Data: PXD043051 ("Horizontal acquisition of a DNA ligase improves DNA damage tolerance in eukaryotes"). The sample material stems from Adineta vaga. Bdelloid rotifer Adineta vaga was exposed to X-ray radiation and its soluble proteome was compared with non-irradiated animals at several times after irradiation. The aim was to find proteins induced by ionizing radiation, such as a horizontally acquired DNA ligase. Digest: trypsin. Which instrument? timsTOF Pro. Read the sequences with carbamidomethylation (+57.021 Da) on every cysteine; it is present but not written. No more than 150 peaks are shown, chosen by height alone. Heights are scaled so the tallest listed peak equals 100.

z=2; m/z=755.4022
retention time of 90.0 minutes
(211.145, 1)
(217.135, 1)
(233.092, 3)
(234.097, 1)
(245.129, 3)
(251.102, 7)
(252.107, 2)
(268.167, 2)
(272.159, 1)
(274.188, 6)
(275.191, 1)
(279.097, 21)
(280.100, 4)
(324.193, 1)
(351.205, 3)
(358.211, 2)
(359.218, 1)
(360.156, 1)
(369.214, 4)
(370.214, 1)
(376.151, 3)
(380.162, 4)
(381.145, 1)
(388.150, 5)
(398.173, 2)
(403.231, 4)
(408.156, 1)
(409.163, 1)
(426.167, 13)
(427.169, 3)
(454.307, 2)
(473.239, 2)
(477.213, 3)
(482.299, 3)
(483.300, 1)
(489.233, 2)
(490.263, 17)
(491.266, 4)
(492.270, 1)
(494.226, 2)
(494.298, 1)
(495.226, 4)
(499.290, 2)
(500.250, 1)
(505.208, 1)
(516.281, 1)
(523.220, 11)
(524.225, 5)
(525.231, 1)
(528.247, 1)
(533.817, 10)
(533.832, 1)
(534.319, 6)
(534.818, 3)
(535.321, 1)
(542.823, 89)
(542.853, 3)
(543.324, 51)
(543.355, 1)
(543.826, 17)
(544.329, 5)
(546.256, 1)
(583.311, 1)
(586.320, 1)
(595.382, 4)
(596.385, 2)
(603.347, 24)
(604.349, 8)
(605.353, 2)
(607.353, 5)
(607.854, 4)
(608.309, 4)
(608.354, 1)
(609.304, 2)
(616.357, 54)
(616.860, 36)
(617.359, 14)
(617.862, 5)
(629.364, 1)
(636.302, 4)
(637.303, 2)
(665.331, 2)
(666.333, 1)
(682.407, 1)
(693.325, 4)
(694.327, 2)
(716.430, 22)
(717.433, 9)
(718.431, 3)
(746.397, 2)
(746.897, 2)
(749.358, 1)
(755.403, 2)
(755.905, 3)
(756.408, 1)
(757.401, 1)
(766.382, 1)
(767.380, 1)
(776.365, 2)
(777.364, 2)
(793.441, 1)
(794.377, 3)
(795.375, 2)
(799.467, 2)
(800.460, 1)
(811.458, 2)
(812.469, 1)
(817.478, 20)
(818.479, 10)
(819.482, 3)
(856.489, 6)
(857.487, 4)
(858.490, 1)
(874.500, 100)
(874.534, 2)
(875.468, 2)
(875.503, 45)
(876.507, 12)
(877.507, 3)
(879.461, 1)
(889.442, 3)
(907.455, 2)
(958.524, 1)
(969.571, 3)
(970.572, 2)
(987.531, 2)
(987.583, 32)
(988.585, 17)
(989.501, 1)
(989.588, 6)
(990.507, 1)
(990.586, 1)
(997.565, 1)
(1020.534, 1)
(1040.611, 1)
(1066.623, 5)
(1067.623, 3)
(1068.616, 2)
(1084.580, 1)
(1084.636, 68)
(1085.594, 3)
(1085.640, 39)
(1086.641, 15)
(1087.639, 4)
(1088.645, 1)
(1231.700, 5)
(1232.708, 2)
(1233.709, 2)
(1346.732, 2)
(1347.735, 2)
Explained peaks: 274.188 y2, 403.231 y3, 490.263 y4, 603.347 y5, 716.430 y6, 817.478 y7, 874.500 y8, 987.583 y9, 494.298 y9++, 1084.636 y10, 542.823 y10++, 1231.700 y11, 616.357 y11++, 1346.732 y12, 279.097 b2, 426.167 b3, 523.220 b4, 636.302 b5, 693.325 b6, 794.377 b7, 907.455 b8, 1020.534 b9, 473.239 y4-NH3, 586.320 y5-NH3, 799.467 y7-H2O, 856.489 y8-H2O, 969.571 y9-H2O, 1066.623 y10-H2O, 533.817 y10-H2O++, 607.353 y11-H2O++, 408.156 b3-H2O, 505.208 b4-H2O, 776.365 b7-H2O, 889.442 b8-H2O, 251.102 a2, 398.173 a3, 495.226 a4, 608.309 a5, 665.331 a6, 766.382 a7, 879.461 a8, 746.397 precursor-H2O++, 755.403 precursor++, 211.145 int PI, 217.135 int FP-CO, 245.129 int FP, 268.167 int PIG, 272.159 int IGT, 358.211 int FPI, 360.156 int S(fo)FP, 369.214 int PIGT, 482.299 int PIGTL, 595.382 int PIGTLL, 252.107 a2 13C, 275.191 y2 13C, 280.100 b2 13C, 370.214 int PIGT 13C, 427.169 b3 13C, 483.300 int PIGTL 13C, 491.266 y4 13C, 492.270 y4 13C2, 524.225 b4 13C, 525.231 b4 13C2, 534.319 y10-H2O++ 13C, 534.818 y10-H2O++ 13C2, 535.321 y10-H2O++ 13C3, 543.324 y10++ 13C, 543.826 y10++ 13C2, 544.329 y10++ 13C3, 596.385 int PIGTLL 13C, 604.349 y5 13C, 605.353 y5 13C2, 607.854 y11-H2O++ 13C, 608.354 y11-H2O++ 13C2, 616.860 y11++ 13C, 617.359 y11++ 13C2, 617.862 y11++ 13C3, 637.303 b5 13C, 666.333 a6 13C, 694.327 b6 13C, 717.433 y6 13C, 718.431 y6 13C2, 746.897 precursor-H2O++ 13C, 755.905 precursor++ 13C, 756.408 precursor++ 13C2, 767.380 a7 13C, 777.364 b7-H2O 13C, 795.375 b7 13C, 818.479 y7 13C, 819.482 y7 13C2, 857.487 y8-H2O 13C, 858.490 y8-H2O 13C2, 875.503 y8 13C, 876.507 y8 13C2, 877.507 y8 13C3, 970.572 y9-H2O 13C, 988.585 y9 13C, 989.588 y9 13C2, 990.586 y9 13C3, 1067.623 y10-H2O 13C, 1085.640 y10 13C, 1086.641 y10 13C2, 1087.639 y10 13C3, 1232.708 y11 13C, 1233.709 y11 13C2, 1347.735 y12 13C
Best candidate: YS(fo)FPIGTLLSEVR
Conf.: fair, 75%
Other candidates: (fo)-YSFPIGTLLSEVR (speculative, 15%)
Neutral mass: 1508.790 Da